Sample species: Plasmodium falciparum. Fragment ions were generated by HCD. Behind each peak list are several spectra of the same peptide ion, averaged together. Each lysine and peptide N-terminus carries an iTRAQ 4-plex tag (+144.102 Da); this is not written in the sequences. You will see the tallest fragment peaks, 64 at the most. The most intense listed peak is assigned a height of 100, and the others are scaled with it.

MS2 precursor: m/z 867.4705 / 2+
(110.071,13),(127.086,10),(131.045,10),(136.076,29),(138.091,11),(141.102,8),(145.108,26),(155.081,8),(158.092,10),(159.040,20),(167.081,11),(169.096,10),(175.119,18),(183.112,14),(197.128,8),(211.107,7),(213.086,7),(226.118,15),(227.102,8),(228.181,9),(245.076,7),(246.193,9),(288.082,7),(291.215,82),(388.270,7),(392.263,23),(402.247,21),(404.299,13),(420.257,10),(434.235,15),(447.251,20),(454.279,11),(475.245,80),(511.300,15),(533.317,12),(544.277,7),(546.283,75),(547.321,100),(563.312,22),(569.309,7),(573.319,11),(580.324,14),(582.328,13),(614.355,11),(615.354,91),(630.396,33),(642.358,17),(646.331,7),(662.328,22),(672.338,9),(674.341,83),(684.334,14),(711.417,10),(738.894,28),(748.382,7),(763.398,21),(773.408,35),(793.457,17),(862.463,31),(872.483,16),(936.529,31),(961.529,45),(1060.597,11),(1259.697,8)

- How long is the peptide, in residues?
  It contains 16 residues.

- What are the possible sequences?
  1. AMGAAQVVVTDLSATR, probability 99%

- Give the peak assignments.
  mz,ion
145.108,tag ion
158.092,y1-NH3
175.119,y1
434.235,y4
447.251,a4
475.245,b4
546.283,b5
547.321,y5
674.341,b6
763.398,y7
773.408,b7
862.463,y8
872.483,b8
961.529,y9
1060.597,y10
1259.697,y12

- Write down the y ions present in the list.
  y1, y4, y5, y7, y8, y9, y10 and y12.

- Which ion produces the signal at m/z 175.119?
  The peak at m/z 175.119 is assigned to y1, which represents the last residue (R), charge 1+.

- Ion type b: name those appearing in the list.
  b4, b5, b6, b7 and b8.